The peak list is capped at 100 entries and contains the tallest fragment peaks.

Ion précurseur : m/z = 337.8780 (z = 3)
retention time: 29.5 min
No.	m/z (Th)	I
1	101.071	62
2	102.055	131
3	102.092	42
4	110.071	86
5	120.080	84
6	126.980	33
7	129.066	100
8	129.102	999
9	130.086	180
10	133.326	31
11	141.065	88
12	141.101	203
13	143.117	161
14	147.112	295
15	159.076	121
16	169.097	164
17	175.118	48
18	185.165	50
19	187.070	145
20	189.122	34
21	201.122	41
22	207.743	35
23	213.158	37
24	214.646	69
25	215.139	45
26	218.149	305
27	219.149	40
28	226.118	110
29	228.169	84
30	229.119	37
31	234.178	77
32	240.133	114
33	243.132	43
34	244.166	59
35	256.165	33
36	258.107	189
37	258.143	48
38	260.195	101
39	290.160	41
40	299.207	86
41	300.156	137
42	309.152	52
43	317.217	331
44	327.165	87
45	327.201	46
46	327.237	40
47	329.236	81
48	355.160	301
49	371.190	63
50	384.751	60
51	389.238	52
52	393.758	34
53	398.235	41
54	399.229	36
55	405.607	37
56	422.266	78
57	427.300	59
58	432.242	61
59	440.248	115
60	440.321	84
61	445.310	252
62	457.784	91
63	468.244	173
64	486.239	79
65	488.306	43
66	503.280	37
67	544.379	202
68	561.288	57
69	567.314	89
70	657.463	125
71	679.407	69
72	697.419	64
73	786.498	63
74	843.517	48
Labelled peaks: 129.102 = y1-18, 317.217 = y3, 218.149 = y2, 355.160 = b4, 147.112 = y1, 445.310 = y4, 141.101 = a2, 544.379 = y5, 258.107 = internal-AGE, 130.086 = y1-17, 468.244 = b5, 169.097 = b2, 187.070 = internal-GE, 300.156 = internal-GEL, 102.055 = E immonium, 657.463 = y6, 159.076 = internal-GE-28, 440.248 = a5, 226.118 = b3, 129.066 = internal-AG, 457.784 = y9^2, 567.314 = b6, 327.165 = a4, 299.207 = y3-18, 440.321 = internal-LVKV, 228.169 = internal-VK, 329.236 = y6^2, 422.266 = y8^2, 214.646 = y4-17^2, 371.190 = internal-AGEL, 786.498 = y7, 101.071 = internal-AG-28, 384.751 = y7-18^2, 427.300 = y4-18, 185.165 = internal-LV-28, 843.517 = y8, 215.139 = internal-EL-28, 243.132 = internal-EL, 201.122 = y2-17, 327.237 = internal-VKV, 213.158 = internal-LV, 393.758 = y7^2
Candidates: {"PAGELVKVAK": "99%"}
Error: -0.3 ppm
Backbone bonds with an ion: 9 of 9
Protein: HPr family phosphocarrier protein (GXM18_13170, A0ABX6J8F5)
Protein positions: 18-27
Protein's organism: Blautia producta

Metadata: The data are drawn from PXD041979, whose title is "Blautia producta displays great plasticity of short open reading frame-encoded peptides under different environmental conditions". The sample was sourced from Blautia producta ATCC 27340 = DSM 2950. Experimental condition: strain: DSM 2950; genome: CP039126; material: cells; time: exponential phase; medium: YCFA; extract: low-molecular-weight fraction, basic depletion (ACN/TEAB). Digestion of the proteins employed trypsin. Fragmentation mode: HCD.